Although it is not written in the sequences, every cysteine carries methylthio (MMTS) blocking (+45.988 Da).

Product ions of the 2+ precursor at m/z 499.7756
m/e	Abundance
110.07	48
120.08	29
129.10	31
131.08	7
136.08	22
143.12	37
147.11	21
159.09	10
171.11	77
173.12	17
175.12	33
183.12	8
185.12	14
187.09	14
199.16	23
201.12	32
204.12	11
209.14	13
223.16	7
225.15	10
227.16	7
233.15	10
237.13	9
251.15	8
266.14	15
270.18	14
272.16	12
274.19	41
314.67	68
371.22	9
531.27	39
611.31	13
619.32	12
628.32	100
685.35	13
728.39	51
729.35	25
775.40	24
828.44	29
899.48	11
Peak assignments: y1 175.12, y5 531.27, y5²⁺ 266.14, y6 628.32, y6²⁺ 314.67, y8 828.44, y9 899.48, b2 171.11, b3 270.18, a2 143.12, int. AVT 272.16
What it could be:
1) VAVTPPGMAR | 99%
Molecular formula: C43H75N13O12S; Precursor mass error: -1.2 ppm; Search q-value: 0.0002; Taxon: Gallus gallus

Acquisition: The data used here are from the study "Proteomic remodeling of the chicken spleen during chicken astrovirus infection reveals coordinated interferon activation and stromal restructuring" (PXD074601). Species: Gallus gallus. Conditions of this sample: strain: specific-pathogen-free White Leghorn; material: spleen; time: 4 days post-infection. Digestion enzyme: trypsin. Run on Q Exactive.